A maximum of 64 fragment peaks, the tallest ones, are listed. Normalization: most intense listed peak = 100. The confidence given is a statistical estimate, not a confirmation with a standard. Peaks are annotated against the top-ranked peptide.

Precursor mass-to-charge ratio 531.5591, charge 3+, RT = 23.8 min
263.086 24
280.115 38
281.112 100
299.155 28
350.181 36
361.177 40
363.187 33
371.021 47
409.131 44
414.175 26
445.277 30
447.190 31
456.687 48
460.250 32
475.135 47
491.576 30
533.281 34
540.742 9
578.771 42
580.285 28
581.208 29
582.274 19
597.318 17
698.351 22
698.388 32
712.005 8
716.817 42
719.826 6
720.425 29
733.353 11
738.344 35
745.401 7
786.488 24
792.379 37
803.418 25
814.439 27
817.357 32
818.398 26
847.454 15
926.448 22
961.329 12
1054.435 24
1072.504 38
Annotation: 361.177 [y3 +EGR], 460.250 [y4 +V], 597.318 [y5 +H], 299.155 [y5++], 698.351 [y6 +T], 578.771 [y10++], 716.817 [y12++ +FE], 580.285 [y5-NH3], 280.115 [a2]
Likeliest peptide: C[Carbamidomethyl]FEDDDITHVEGR (very high, 99%)
Chemical formula: C65H97N19O26S
Calculated monoisotopic mass: 1591.6573 Da
Error: -1.1 ppm
Bonds covered: 6 of 12
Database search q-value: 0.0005
Source protein: Ribosome-binding ATPase YchF (ychF, Q57BY0)
Position in protein: 107-119

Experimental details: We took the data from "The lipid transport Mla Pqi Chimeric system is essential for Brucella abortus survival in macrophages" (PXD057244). The sample originates from Brucella abortus. The study characterises Mpc, a lipid transport complex with homology to the Mla and Pqi systems, in Brucella abortus, looking at its roles in envelope stress tolerance, macrophage survival and outer membrane vesicle lipid composition. This proteomics dataset is a Strep-tag pull-down of MpcA from a strain carrying chromosomal MpcA-StrepTag, used to identify its interaction partners. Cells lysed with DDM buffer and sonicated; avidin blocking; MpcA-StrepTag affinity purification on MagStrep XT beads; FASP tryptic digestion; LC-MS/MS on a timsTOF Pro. Recorded for this sample: material: cell lysate; extract: Strep-tag affinity pull-down of MpcA (MagStrep XT beads). The proteins were cleaved with trypsin. The instrument was timsTOF Pro.